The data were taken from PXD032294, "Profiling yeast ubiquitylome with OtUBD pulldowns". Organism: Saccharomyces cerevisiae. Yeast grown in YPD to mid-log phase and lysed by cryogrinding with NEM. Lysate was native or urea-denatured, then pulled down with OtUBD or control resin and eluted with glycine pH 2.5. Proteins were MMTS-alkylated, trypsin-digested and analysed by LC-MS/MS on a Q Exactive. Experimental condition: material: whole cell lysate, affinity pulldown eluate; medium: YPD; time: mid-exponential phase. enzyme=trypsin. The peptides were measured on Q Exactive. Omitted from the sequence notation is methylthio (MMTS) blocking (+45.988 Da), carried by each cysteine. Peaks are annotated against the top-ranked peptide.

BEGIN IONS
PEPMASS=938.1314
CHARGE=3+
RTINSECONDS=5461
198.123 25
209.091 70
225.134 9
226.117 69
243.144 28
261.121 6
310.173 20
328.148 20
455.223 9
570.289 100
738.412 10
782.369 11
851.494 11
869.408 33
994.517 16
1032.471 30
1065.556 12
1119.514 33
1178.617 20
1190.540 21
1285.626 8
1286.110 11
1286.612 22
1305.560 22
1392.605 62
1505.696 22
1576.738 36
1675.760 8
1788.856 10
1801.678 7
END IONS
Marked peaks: 310.173 (y2 +YK), 869.408 (y7), 1032.471 (y8 +Y), 1119.514 (y9 +S), 1190.540 (y10 +A), 1305.560 (y11 +D), 1392.605 (y12 +S), 1505.696 (y13 +I), 1576.738 (y14 +A), 1788.856 (y16 +LV), 1285.626 (y23^2), 243.144 (b2 +NK), 570.289 (b5 +PTE), 782.369 (b7 +PD), 225.134 (b2-H2O), 226.117 (b2-NH3), 261.121 (internal-PY), 328.148 (internal-PTE), 455.223 (internal-PDNK)
Best candidate: NKPTEPDNKLVAISDASYGNQPYYK (secure, 99%)
Modifications: none | Chemical formula: C125H190N32O42 | Share of listed intensity explained: 72% | Bond coverage: 13 of 24 | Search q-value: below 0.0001 | Neutral mass: 2811.372 Da